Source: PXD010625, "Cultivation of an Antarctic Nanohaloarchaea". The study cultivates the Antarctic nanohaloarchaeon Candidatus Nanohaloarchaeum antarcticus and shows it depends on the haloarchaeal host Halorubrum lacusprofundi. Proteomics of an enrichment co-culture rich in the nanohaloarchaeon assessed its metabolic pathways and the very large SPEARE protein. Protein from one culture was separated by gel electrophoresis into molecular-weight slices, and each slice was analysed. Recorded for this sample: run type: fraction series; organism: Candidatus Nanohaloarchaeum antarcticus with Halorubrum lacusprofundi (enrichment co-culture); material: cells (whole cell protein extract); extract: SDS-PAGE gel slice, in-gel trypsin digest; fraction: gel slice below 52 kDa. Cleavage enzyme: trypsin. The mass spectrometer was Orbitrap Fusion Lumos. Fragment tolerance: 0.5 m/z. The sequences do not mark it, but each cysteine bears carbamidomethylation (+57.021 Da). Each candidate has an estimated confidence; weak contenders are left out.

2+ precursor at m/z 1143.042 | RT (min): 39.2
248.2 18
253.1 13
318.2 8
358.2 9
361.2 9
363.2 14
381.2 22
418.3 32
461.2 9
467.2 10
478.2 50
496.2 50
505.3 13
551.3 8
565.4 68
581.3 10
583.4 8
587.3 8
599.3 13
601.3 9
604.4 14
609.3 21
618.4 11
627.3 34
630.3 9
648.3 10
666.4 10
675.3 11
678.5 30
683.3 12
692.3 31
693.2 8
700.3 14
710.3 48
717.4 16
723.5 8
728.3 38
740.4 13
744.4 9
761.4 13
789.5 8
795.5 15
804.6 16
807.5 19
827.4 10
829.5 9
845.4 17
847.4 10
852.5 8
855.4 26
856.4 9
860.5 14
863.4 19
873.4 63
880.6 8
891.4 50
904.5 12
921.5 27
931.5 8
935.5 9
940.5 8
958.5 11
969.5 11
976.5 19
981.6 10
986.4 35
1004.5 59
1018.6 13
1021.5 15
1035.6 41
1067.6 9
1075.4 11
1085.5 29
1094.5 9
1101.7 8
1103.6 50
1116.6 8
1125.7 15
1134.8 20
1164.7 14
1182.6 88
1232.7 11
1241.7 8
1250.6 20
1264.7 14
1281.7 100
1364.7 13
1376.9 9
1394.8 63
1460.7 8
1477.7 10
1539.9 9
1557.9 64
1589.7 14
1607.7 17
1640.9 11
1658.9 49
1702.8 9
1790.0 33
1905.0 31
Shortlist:
1) ENHDMTYIVFNNEIFGLTK | 90%
Molecular formula: C103H153N25O32S; Share of listed intensity explained: 72%; Order taken from the database: E1-N2, T18-K19
Peaks accounted for:
ion	m/z
y2	248.2
y3	361.2
b3-18	363.2
b3	381.2
y4	418.3
b4-18	478.2
b4	496.2
y5	565.4
a5	599.3
b5-18	609.3
b5	627.3
y6	678.5
a6	700.3
b6-18	710.3
b6	728.3
y7-18	789.5
b13^2	804.6
y7	807.5
a7	863.4
b7-18	873.4
b7	891.4
y8-17	904.5
y8	921.5
a8	976.5
b8-18	986.4
b8	1004.5
y9-17	1018.6
y17^2	1021.5
y9	1035.6
b9-18	1085.5
b9	1103.6
y10-18	1164.7
y10	1182.6
b10-18	1232.7
b10	1250.6
y11-17	1264.7
y11	1281.7
b11	1364.7
y12	1394.8
b12-18	1460.7
y13-18	1539.9
y13	1557.9
b13-18	1589.7
b13	1607.7
y14-18	1640.9
y14	1658.9
b14-18	1702.8
y15	1790.0
y16	1905.0